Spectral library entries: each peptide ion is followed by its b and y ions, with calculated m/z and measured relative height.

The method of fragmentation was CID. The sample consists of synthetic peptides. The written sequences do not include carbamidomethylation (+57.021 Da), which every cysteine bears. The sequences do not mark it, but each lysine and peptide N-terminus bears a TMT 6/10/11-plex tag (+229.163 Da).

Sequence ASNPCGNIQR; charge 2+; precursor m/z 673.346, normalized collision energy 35
301.207 23 b1+
303.178 4 y2+
374.182 1 y6++
388.239 22 b2+
416.262 5 y3+
422.708 3 y7++
479.730 2 y8++
502.282 86 b3+
523.246 2 y9++
530.305 6 y4+
587.326 14 y5+
599.335 7 b4+
747.357 7 y6+
759.366 21 b5+
816.387 12 b6+
844.409 100 y7+
930.430 46 b7+
958.452 22 y8+
1043.514 32 b8+
1045.484 54 y9+
1171.573 38 b9+

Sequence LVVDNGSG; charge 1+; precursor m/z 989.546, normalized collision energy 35
343.254 14 b1+
442.323 27 b2+
541.391 30 b3+
548.231 2 y6+
647.299 2 y7+
656.418 100 b4+
770.461 13 b5+
827.482 5 b6+
914.514 11 b7+

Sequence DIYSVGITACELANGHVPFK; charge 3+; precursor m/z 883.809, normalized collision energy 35
345.197 5 b1+
376.276 13 y1+
457.276 1 y6++
458.281 4 b2+
514.298 1 y7++
523.344 5 y2+
549.817 1 y8++
606.359 3 y9++
620.397 100 y3+
621.345 31 b3+
670.880 1 y10++
708.377 5 b4+
719.465 20 y4+
750.895 2 y11++
786.414 2 y12++
807.445 10 b5+
836.938 3 y13++
856.524 9 y5+
864.466 11 b6+
913.546 7 y6+
921.990 3 y15++
965.980 59 b16++
971.525 2 y16++
977.551 15 b7+
1015.514 74 b17++
1027.589 7 y7+
1064.041 2 b18++
1078.598 5 b8+
1096.572 5 y18++
1098.626 5 y8+
1137.575 4 b19++
1149.635 3 b9+
1153.114 5 y19++
1211.710 2 y9+
1309.666 2 b10+
1438.708 4 b11+
1551.793 4 b12+
1622.830 4 b13+
1736.873 2 b14+
1793.894 4 b15+

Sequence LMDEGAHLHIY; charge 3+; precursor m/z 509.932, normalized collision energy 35
182.081 6 y1+
295.165 8 y2+
341.687 4 y5++
377.206 5 y6++
405.716 9 y7++
432.224 2 y3+
470.238 30 y8++
474.295 3 b2+
492.245 13 b7++
545.308 3 y4+
548.787 7 b8++
589.322 26 b3+
617.316 100 b9++
673.858 19 b10++
682.367 10 y5+
718.364 5 b4+
775.386 2 b5+
810.426 1 y7+
846.423 3 b6+
1096.566 2 b8+

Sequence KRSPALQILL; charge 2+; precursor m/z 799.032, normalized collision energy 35
486.329 3 y4+
499.829 6 b5++
556.371 11 b6++
587.428 3 b1+
599.413 2 y5+
620.401 99 b7++
676.943 60 b8++
733.485 100 b9++
743.529 5 b2+
767.503 4 y7+
830.561 2 b3+
998.651 1 b5+
1010.636 2 y9+
1111.735 4 b6+
1239.794 4 b7+
1352.878 1 b8+